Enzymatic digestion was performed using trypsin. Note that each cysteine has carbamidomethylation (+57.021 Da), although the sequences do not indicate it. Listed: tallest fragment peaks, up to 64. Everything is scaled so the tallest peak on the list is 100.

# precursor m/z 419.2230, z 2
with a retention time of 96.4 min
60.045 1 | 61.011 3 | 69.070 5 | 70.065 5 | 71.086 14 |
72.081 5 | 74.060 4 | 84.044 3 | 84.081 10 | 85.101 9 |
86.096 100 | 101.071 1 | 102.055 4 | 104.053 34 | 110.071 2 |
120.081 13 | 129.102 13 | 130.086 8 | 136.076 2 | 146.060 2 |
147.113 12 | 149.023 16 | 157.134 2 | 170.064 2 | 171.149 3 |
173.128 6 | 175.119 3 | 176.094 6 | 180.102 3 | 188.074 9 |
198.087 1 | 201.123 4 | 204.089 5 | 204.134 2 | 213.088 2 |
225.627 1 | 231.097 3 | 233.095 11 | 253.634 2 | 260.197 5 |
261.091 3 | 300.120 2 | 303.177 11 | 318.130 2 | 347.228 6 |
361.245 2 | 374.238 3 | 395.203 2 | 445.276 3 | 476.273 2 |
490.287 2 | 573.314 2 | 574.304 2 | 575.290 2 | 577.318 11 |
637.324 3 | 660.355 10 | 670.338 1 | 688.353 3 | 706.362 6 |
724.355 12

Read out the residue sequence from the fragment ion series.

At charge 2+, a precursor m/z of 419.2230 gives a neutral mass of 836.431 Da.

y series, C-terminal end first, starting from the mass of water plus a proton (19.018):
y1 147.113: +128.095 = K
y2 260.197: +113.084 = L/I
y3 361.245: +101.048 = T
y4 490.287: +129.042 = E
y5 637.324: +147.037 = M(+15.99)
y6 724.355: +87.031 = S
From the last y ion to the whole peptide (MH+): 113.08 = L/I

For the matched peptide, ISM[+15.9949]ETLK, the calculated mass is 836.431 Da. The steps do not tell L from I, so the letters chosen there are not shown by the ladders.

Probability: 0.99
Identified fragments: y1 (147.113), y2 (260.197), y3 (361.245), y4 (490.287), y5 (637.324), y6 (724.355), b2 (201.123), y1-H2O (129.102), y1-NH3 (130.086), y6-CH4SO (660.355), a2 (173.128), internal-ET-H2O (213.088), internal-ET (231.097), imm S (60.045), imm T (74.060), imm E-H2O (84.044), imm K-NH3 (84.081), imm L/I (86.096), imm E (102.055), imm M (104.053)